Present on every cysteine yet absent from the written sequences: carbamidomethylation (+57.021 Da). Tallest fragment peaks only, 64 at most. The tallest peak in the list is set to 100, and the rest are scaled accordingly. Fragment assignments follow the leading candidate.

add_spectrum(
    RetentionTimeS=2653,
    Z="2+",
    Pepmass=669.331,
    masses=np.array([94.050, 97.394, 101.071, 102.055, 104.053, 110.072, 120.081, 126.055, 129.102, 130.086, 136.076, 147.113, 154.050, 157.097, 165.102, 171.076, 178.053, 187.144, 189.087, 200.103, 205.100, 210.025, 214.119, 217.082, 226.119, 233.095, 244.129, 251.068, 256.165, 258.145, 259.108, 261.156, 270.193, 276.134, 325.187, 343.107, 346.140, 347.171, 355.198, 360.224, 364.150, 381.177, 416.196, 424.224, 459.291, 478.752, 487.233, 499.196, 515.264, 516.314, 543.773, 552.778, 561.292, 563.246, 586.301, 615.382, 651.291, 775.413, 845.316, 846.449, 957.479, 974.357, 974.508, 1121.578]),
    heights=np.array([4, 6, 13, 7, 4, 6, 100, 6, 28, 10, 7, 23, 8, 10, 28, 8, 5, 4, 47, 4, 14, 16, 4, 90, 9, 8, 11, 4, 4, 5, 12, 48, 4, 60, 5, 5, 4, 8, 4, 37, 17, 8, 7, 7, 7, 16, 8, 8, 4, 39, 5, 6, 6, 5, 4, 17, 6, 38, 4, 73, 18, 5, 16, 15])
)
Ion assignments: 101.071 immonium Q, 102.055 immonium E, 120.081 immonium F, 129.102 y1-H2O, 130.086 y1-NH3, 147.113 y1, 157.097 internal VG, 189.087 a2, 200.103 internal QA, 214.119 internal VN, 217.082 b2, 244.129 y2-NH3, 256.165 internal VGV, 261.156 y2, 276.134 internal FQ, 346.140 b3-H2O, 347.171 internal FQA, 360.224 y3, 364.150 b3, 416.196 internal CVGV, 459.291 y4, 516.314 y5, 552.778 y10-NH3 2+, 561.292 y10 2+, 563.246 b5, 615.382 y6, 775.413 y7, 846.449 y8, 957.479 y9-NH3, 974.508 y9, 1121.578 y10
Leading candidate: SEFQACVGVVNK
Match confidence: firm, 99%
Mods: only the fixed ones
Calculated mass: 1336.6445 Da
Matched intensity: 76%
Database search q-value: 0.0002
From protein: Uncharacterized protein (PLOB_00033580, A0ABN8NZN7)
Location: 359-370
Precursor neutral mass: 1336.647 Da
Stretches of unproven order: S1-E2

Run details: The sample was prepared from Porites lobata. The sample: material: coral fragment; extract: host S9 post-mitochondrial protein fraction, tryptic digest. Digestion of the proteins employed trypsin. For these measurements the instrument was Q Exactive and fragmentation was done by HCD.